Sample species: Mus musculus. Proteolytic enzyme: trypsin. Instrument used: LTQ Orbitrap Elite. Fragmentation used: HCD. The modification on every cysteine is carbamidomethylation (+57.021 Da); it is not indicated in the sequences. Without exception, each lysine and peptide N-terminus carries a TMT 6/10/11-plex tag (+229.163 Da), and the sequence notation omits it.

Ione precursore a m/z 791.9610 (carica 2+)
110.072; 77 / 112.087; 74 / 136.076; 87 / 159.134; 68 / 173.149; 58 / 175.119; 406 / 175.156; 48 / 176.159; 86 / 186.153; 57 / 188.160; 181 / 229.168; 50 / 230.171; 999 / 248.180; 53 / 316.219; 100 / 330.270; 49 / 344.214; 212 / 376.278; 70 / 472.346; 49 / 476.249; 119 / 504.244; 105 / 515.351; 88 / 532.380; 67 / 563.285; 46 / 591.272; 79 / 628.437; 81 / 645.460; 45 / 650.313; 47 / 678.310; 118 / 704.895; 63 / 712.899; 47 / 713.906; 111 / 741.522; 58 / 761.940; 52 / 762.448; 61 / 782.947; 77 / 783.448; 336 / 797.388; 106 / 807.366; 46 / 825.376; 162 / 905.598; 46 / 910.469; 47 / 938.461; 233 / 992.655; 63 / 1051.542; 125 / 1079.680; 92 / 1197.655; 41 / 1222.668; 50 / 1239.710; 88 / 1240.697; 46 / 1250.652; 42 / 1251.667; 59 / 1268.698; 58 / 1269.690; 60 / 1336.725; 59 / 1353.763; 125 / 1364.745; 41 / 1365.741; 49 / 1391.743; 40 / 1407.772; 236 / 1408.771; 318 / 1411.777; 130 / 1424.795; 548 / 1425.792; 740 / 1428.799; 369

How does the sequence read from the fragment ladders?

Precursor m/z 791.9610, charge 2+, neutral mass 1581.907 Da.

y series, C-terminal residue first, counted from water plus a proton (19.018):
y1 175.119: +156.101 = R
y2 532.380: +357.261 = K(+229.16)
y3 645.460: +113.080 = L/I
y? 992.655: +347.195 = a gap, left open
y? 1079.680: +87.025 = S
y? 1239.710: +160.030 = C(+57.02)
Remaining mass between the last y ion and MH+: 343.20 = N with the terminal +229.16

Stepping through the b ions from the N-terminus, beginning from a proton (1.007):
b1 344.214: +343.207 = N with the terminal +229.16
b2 504.244: +160.030 = C(+57.02)
b3 591.272: +87.028 = S
b4 678.310: +87.038 = S
b5 825.376: +147.066 = F
b6 938.461: +113.085 = L/I
b7 1051.542: +113.081 = L/I
From: last b ion; to: whole peptide (MH+ - H2O); difference: 513.36 = a gap that may be K(+229.16) + R (this step gives no order)

Peptide: NCSSFLIKR | calculated mass: 1581.907 Da. Note that the steps do not separate L from I.

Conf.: 99%
Peak annotations: 230.171 is intact tag, 175.119 is y1, 783.448 is precursor-NH3++, 938.461 is b6, 344.214 is b1, 825.376 is b5, 1051.542 is b7, 476.249 is a2, 678.310 is b4, 504.244 is b2, 316.219 is a1, 1079.680 is y7, 515.351 is y2-NH3, 1239.710 is y8, 628.437 is y3-NH3, 591.272 is b3, 782.947 is precursor-H2O++, 112.087 is imm R-NH3, 532.380 is y2, 704.895 is b8++, 992.655 is y6, 741.522 is y4-NH3, 1222.668 is y8-NH3, 650.313 is a4, 910.469 is a6, 807.366 is b5-H2O, 563.285 is a3, 645.460 is y3